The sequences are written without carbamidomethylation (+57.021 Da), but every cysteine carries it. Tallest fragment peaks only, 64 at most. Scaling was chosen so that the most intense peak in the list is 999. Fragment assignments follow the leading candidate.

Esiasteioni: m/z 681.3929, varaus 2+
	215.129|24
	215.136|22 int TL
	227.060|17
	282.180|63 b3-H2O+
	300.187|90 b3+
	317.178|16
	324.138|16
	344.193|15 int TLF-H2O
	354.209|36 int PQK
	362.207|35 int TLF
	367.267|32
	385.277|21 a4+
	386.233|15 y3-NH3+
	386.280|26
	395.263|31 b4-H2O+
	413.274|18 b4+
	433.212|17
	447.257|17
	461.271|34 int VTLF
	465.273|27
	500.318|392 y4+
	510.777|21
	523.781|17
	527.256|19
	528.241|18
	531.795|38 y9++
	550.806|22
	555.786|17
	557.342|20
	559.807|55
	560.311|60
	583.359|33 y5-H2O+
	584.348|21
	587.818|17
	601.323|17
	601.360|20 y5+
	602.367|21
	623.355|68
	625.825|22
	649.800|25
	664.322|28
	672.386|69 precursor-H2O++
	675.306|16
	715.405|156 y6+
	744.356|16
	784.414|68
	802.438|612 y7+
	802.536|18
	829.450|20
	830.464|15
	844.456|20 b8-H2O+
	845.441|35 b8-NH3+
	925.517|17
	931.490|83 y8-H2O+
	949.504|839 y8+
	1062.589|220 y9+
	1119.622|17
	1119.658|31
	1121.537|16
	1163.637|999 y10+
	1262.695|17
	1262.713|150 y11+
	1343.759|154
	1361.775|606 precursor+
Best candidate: VVTLFSNTPQKK
Confidence: 99%
Bond coverage: 8 of 11
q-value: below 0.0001
Observed mass: 1360.771 Da

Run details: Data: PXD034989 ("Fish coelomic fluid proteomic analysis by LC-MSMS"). The protease here was trypsin. Instrument for these spectra: timsTOF Pro.